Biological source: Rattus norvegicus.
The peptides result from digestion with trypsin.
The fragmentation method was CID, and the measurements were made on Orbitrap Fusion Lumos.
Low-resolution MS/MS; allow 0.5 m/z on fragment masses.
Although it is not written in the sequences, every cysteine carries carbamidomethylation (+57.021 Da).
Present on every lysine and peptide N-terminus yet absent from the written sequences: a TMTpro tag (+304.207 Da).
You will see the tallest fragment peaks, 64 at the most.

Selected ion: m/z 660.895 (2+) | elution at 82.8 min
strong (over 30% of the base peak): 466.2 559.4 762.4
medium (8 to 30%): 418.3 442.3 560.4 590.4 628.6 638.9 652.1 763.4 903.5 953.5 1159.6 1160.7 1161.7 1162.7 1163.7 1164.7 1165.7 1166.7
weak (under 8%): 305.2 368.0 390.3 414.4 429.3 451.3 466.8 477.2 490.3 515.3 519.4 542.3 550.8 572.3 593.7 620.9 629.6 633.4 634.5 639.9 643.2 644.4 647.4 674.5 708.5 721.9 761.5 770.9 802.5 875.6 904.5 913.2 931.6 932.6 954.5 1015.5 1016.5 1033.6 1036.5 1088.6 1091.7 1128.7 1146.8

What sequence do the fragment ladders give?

The precursor has m/z 660.895 and charge 2+, which gives a neutral mass of 1319.775 Da.

y series, read from the C-terminus, beginning at water plus a proton (19.018):
y? 559.4: +540.4 = an unread stretch
y? 674.5: +115.1 = D
y? 802.5: +128.0 = Q
y? 903.5: +101.0 = T
End of the y ladder to MH+: 417.3 = L/I with the terminal +304.21

b series read N-terminus first; origin at a proton (1.007):
b1 418.3: +417.3 = L/I with the terminal +304.21
b2 519.4: +101.1 = T
b3 647.4: +128.0 = Q
b4 762.4: +115.0 = D
b5 875.6: +113.2 = L/I
b7 1033.6: +158.0 = a gap consistent with A + S, or G + T
b8 1146.8: +113.2 = L/I
Taking water and the last b ion from MH+ leaves 156.0 = R

From these steps alone: LTQDL(158.0 Da)LR. L is written for L/I.

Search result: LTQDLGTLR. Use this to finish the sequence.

GT weighs 158.069, for the gap of 158.0.
Whole peptide: calculated 1319.773 Da, measured 1319.775.

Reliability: 99%
Peak assignments:
  390.3 a1
  418.3 b1
  429.3 y4-NH3
  519.4 b2
  542.3 y5-NH3
  559.4 y5
  560.4 y5+i
  647.4 b3
  652.1 p-H2O^2
  674.5 y6
  762.4 b4
  763.4 b4+i
  802.5 y7
  875.6 b5
  903.5 y8
  904.5 y8+i
  1015.5 b7-H2O
  1016.5 b7-NH3
  1033.6 b7
  1128.7 b8-H2O
  1146.8 b8